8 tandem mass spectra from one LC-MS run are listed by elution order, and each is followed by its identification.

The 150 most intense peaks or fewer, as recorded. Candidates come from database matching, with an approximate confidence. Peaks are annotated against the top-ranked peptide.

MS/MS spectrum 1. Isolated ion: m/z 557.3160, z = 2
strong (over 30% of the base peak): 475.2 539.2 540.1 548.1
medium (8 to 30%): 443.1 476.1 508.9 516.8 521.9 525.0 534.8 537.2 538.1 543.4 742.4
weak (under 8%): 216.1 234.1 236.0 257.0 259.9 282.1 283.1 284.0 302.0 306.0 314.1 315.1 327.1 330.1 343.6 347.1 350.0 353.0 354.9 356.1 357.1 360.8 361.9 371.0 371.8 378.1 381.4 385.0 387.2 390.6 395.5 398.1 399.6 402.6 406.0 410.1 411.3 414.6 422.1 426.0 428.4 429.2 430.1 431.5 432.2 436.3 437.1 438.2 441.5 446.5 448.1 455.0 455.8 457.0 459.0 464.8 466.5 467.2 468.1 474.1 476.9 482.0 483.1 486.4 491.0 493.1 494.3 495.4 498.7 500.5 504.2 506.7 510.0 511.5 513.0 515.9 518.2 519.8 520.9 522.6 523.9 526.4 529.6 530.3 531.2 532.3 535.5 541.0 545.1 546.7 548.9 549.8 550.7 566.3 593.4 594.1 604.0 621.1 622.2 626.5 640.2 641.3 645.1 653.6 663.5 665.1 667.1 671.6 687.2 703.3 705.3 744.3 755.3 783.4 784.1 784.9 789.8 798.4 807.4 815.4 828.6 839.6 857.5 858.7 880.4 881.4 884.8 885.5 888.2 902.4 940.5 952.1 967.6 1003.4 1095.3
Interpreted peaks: 234.1 (y2), 347.1 (y3), 543.4 (y5), 742.4 (y7), 857.5 (y8), 443.1 (b6), 967.6 (b11), 548.1 (precursor-H2O²⁺)
Best hit: GGAADAKPVLSK
Conf.: very high, 99%
Elemental formula: C48H84N14O16

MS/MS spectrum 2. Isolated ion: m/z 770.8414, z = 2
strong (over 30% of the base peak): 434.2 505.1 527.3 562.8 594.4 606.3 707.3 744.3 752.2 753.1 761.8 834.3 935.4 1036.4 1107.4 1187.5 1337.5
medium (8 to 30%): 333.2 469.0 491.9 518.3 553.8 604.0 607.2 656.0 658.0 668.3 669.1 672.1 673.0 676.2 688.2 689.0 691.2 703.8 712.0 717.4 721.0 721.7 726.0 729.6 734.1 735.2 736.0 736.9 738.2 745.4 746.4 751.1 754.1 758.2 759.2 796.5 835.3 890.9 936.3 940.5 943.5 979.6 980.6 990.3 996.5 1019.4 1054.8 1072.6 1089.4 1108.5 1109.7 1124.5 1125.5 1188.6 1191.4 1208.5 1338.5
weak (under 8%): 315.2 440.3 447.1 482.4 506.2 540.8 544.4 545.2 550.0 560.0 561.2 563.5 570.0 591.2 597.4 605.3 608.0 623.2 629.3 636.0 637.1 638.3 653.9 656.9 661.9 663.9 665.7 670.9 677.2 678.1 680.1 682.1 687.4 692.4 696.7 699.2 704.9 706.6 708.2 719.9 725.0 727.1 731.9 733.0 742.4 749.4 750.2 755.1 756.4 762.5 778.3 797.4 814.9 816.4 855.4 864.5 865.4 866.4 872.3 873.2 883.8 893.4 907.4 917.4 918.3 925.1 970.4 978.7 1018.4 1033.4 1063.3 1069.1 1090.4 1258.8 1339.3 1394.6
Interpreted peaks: 333.2 (y3), 434.2 (y4), 505.1 (y5), 606.3 (y6), 707.3 (y7), 778.3 (y8), 865.4 (y9), 1108.5 (y11), 561.2 (b5), 676.2 (b6), 834.3 (b8), 935.4 (b9), 1036.4 (b10), 1107.4 (b11), 1208.5 (b12), 1337.5 (b13), 1394.6 (b14), 315.2 (y3-H2O), 816.4 (b8-H2O), 917.4 (b9-H2O), 1018.4 (b10-H2O), 1019.4 (b10-NH3), 1089.4 (b11-H2O), 1191.4 (b12-NH3), 907.4 (a9), 761.8 (precursor-H2O²⁺), 506.2 (y5 iso1), 607.2 (y6 iso1), 677.2 (b6 iso1), 708.2 (y7 iso1), 835.3 (b8 iso1), 936.3 (b9 iso1), 1109.7 (y11 iso1), 1338.5 (b13 iso1)
Best hit: IFGDQDSATTATEGQ
Conf.: very high, 99%
Elemental formula: C63H97N17O28

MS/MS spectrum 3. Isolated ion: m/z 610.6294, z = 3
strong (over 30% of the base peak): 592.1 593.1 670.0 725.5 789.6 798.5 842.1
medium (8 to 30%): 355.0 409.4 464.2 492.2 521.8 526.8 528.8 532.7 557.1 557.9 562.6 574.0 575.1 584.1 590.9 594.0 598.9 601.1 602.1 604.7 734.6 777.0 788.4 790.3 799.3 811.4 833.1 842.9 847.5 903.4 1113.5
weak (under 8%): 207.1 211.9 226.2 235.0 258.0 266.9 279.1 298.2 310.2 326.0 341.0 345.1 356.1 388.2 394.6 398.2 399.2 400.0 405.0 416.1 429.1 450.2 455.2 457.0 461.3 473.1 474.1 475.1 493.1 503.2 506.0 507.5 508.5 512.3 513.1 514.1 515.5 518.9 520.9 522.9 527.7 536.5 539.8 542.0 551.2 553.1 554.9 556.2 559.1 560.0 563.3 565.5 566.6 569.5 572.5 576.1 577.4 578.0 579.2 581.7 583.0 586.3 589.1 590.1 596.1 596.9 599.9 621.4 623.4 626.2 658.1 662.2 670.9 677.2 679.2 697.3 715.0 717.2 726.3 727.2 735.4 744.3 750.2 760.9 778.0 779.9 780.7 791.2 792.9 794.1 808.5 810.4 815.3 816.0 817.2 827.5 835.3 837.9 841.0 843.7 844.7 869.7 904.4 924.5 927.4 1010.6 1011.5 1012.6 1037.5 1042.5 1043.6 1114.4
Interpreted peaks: 310.2 (y2), 602.1 (y4), 788.4 (y5), 903.4 (y6), 1113.5 (y8), 557.1 (y8²⁺), 670.0 (y10²⁺), 734.6 (y11²⁺), 798.5 (y12²⁺), 532.7 (y12³⁺), 842.1 (y13²⁺), 235.0 (b2), 492.2 (b4), 589.1 (b5), 717.2 (b6), 927.4 (b8), 1042.5 (b9), 521.8 (b9²⁺), 725.5 (y11-H2O²⁺), 789.6 (y12-H2O²⁺), 464.2 (b8²⁺ or a4), 604.7 (precursor-H2O³⁺), 493.1 (b4 iso1), 904.4 (y6 iso1), 1043.6 (b9 iso1), 1114.4 (y8 iso1)
Best hit: FSQEPKPIDWEYYK
Conf.: very high, 99%
Elemental formula: C88H120N18O25

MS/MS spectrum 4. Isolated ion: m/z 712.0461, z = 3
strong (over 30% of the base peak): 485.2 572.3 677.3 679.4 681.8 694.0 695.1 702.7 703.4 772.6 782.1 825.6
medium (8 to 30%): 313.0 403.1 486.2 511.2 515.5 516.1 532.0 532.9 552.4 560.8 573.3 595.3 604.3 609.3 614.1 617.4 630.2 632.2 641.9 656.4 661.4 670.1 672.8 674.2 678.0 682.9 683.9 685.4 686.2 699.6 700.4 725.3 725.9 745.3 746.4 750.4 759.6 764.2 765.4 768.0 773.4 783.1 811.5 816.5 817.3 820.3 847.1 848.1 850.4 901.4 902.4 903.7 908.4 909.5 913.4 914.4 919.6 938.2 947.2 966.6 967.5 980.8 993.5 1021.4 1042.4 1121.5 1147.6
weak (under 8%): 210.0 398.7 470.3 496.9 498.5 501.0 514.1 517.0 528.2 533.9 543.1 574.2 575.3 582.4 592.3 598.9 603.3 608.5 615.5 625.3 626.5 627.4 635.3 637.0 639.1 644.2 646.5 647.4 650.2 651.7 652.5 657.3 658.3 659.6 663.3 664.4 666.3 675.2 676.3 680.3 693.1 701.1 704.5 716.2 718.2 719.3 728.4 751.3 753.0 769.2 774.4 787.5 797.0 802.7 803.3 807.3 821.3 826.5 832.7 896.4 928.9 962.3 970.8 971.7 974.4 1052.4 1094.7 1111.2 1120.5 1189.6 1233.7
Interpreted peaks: 485.2 (y4), 572.3 (y5), 685.4 (y6), 901.4 (y8), 811.5 (y15²⁺), 847.1 (y16²⁺), 903.7 (y17²⁺), 947.2 (y18²⁺), 1021.4 (b10), 511.2 (b10²⁺), 1120.5 (b11), 560.8 (b11²⁺), 1233.7 (b12), 617.4 (b12²⁺), 681.8 (b13²⁺), 725.3 (b14²⁺), 782.1 (b15²⁺), 825.6 (b16²⁺), 980.8 (b19²⁺), 672.8 (b13-H2O²⁺), 486.2 (y4 iso1), 573.3 (y5 iso1), 686.2 (y6 iso1), 902.4 (y8 iso1)
Best hit: LQSLAGQHADVLESLSPNVR
Conf.: very high, 99%
Elemental formula: C91H152N28O31

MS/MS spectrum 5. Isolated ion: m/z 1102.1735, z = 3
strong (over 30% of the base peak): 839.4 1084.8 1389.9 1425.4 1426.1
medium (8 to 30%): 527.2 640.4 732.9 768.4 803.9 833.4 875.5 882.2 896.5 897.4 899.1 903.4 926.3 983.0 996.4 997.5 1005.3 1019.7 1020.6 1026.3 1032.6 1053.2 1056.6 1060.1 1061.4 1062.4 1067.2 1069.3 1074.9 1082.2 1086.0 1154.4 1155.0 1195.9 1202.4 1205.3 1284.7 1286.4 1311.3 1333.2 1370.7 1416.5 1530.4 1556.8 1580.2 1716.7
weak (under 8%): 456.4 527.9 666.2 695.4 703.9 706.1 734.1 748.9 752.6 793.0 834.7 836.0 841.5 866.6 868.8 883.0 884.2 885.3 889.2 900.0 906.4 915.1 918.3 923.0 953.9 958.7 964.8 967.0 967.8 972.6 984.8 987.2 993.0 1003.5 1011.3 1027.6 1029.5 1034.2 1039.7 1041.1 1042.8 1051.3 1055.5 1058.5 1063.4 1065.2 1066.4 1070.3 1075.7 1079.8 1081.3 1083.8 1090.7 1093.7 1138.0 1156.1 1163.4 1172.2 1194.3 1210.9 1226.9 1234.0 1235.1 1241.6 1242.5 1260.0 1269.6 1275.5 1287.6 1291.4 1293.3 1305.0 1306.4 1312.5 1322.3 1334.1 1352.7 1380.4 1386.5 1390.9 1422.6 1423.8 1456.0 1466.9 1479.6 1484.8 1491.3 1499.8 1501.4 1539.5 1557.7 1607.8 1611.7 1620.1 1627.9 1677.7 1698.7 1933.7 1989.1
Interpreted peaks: 456.4 (y4), 527.2 (y5), 640.4 (y6), 768.4 (y7), 839.4 (y8), 896.5 (y9), 997.5 (y10), 1241.6 (y12), 1370.7 (y13), 1499.8 (y14), 1556.8 (y15), 1627.9 (y16), 1026.3 (y29³⁺), 732.9 (b12²⁺), 1677.7 (b15), 903.4 (b17²⁺), 1032.6 (b19²⁺), 1154.4 (b21²⁺), 1205.3 (b22²⁺), 1333.2 (b25²⁺), 1425.4 (b27²⁺), 983.0 (b28³⁺), 1580.2 (b30²⁺), 1352.7 (y13-H2O), 1195.9 (b22-H2O²⁺), 803.9 (b14²⁺ or b22³⁺), 1389.9 (b26²⁺ or y26²⁺), 1416.5 (b27-NH3²⁺ or b27-H2O²⁺), 1530.4 (b29²⁺ or y29-NH3²⁺), 897.4 (y9 iso1), 1242.5 (y12 iso1), 1557.7 (y15 iso1)
Best hit: (ac)-ADPAEHREEEEEAAAAGEEEDTGAQIAPIVK
Conf.: very high, 99%
Elemental formula: C137H214N38O57

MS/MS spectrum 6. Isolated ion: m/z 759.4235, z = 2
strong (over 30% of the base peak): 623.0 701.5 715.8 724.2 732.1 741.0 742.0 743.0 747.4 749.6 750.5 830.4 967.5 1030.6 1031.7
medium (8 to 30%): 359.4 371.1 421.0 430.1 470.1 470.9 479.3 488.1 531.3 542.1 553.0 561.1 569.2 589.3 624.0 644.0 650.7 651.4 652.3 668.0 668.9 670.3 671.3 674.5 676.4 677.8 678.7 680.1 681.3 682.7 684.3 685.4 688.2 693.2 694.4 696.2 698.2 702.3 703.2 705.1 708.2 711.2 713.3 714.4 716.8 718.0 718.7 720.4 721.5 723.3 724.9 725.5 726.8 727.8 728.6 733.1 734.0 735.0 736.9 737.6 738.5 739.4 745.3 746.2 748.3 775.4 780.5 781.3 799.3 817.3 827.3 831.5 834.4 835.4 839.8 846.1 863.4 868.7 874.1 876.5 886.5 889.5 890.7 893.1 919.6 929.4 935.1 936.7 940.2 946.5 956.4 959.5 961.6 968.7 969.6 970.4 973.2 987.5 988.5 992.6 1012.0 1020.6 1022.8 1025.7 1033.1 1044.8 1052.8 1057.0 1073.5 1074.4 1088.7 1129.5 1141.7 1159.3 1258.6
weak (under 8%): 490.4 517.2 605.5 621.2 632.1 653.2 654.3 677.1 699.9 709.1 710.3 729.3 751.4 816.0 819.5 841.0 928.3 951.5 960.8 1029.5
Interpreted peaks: 359.4 (y3), 430.1 (y4), 531.3 (y5), 701.5 (y7), 830.4 (y8), 929.4 (y9), 1030.6 (y10), 1129.5 (y11), 488.1 (b5), 589.3 (b6), 688.2 (b7), 817.3 (b8), 987.5 (b10), 1258.6 (b13), 371.1 (b4-H2O), 470.1 (b5-H2O), 670.3 (b7-H2O), 799.3 (b8-H2O), 470.9 (b5-H2O iso1), 671.3 (b7-H2O iso1), 702.3 (y7 iso1), 831.5 (y8 iso1), 1031.7 (y10 iso1)
Best hit: DTATVTVEGITAVLK
Conf.: very high, 99%
Elemental formula: C66H116N16O24

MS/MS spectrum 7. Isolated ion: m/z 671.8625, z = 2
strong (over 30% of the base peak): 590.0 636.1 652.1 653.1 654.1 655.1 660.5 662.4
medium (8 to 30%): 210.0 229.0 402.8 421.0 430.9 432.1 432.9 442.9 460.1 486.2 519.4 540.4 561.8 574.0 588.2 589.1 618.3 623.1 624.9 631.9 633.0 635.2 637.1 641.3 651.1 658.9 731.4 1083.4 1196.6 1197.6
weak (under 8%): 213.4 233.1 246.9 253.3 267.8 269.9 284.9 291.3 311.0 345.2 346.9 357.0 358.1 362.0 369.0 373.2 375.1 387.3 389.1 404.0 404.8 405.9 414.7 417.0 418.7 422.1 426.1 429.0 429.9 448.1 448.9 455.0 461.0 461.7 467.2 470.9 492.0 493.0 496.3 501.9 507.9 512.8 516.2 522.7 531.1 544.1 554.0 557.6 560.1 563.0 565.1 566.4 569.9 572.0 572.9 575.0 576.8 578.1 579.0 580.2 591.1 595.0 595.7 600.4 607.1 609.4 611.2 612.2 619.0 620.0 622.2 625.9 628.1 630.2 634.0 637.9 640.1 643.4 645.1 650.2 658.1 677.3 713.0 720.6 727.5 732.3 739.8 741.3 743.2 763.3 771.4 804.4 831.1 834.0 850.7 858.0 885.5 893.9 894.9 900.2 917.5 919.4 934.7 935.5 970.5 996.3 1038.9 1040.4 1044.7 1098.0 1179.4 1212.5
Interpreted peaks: 373.2 (y3), 486.2 (y4), 600.4 (y5), 731.4 (y6), 917.5 (y7), 970.5 (b9), 1083.4 (b10), 1196.6 (b11), 662.4 (precursor-H2O²⁺), 732.3 (y6 iso1), 1197.6 (b11 iso1)
Best hit: (pyro)-QGISGWMNLLLK
Conf.: high, 90%
Elemental formula: C62H99N15O16S

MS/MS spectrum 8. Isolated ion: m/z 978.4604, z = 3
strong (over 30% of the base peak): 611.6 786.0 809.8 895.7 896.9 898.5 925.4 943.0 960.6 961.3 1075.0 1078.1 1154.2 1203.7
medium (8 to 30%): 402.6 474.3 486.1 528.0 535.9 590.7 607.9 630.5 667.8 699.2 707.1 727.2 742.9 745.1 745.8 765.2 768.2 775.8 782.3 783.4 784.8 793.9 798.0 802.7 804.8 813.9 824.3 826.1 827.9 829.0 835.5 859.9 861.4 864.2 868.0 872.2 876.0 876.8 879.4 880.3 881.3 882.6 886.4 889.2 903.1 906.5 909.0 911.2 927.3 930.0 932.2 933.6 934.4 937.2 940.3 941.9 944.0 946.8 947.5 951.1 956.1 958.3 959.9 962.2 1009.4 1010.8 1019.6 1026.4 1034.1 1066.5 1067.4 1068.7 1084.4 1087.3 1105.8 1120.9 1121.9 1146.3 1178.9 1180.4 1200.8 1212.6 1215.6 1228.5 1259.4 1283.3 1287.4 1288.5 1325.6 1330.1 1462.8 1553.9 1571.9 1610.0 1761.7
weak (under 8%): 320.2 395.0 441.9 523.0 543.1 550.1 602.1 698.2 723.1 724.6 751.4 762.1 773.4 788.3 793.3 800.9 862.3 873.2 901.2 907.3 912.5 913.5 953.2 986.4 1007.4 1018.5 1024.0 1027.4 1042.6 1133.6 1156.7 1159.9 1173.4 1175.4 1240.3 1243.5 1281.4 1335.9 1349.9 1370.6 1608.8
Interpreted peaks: 782.3 (y6), 881.3 (y7), 1180.4 (y10), 861.4 (y15²⁺), 1075.0 (y18²⁺), 1146.3 (y20²⁺), 1203.7 (y21²⁺), 528.0 (b5), 898.5 (b9), 1026.4 (b10), 1212.6 (b11), 1325.6 (b12), 765.2 (y6-NH3), 1009.4 (b10-NH3 or y17-H2O²⁺), 1027.4 (b10 iso1)
Best hit: IEDAVDAAIQWLDANQLGEVDEFEDK
Conf.: high, 90%
Elemental formula: C128H193N31O48

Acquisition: Peptides were generated by digestion with trypsin. MS/MS fragmentation: CID. Fragments were measured at unit resolution, so match them within 0.5 m/z.